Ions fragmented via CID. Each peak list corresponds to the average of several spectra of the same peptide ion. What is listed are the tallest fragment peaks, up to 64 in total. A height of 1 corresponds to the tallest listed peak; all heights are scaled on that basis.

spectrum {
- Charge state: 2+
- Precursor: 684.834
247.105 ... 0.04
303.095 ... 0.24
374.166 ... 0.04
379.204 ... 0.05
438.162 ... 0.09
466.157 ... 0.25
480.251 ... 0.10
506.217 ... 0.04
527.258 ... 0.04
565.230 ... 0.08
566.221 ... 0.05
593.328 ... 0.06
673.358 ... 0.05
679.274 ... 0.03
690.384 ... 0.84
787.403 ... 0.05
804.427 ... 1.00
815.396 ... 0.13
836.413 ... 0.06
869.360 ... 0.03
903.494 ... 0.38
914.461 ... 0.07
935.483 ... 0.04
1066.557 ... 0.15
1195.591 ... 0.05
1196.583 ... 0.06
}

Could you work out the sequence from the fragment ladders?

The precursor, m/z 684.834 with charge state 2+, has neutral mass 1367.653 Da.

y series from the C-terminal end, starting value H2O + H+ (19.018):
y? 379.204: +360.186 = a gap, left open
y? 480.251: +101.047 = T
y? 593.328: +113.077 = L/I
y? 690.384: +97.056 = P
y? 804.427: +114.043 = N
y? 903.494: +99.067 = V
y? 1066.557: +163.063 = Y
y? 1195.591: +129.034 = E
Remaining mass between the last y ion and MH+: 173.07 = M with the terminal +42.01

b ladder (N-terminus first), start = proton (1.007):
b? 303.095: +302.088 = a gap, left open
b? 466.157: +163.062 = Y
b? 565.230: +99.073 = V
b? 679.274: +114.044 = N

Result: [+42.0106]-MEYVNPLT[360.186 Da], incomplete where a mass is shown. L is written for L/I.

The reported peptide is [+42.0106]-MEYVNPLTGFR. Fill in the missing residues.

360.186 = GFR (calculated 360.191)
Whole peptide: calculated 1367.654 Da, measured 1367.653.

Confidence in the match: near certain, 99%
Peak labels:
379.204 → y3+
480.251 → y4+
593.328 → y5+
690.384 → y6+
804.427 → y7+
903.494 → y8+
1066.557 → y9+
1195.591 → y10+
303.095 → b2+
466.157 → b3+
565.230 → b4+
679.274 → b5+
673.358 → y6-NH3+
787.403 → y7-NH3+
438.162 → a3+
506.217 → EYVN internal
1196.583 → y10+ M+1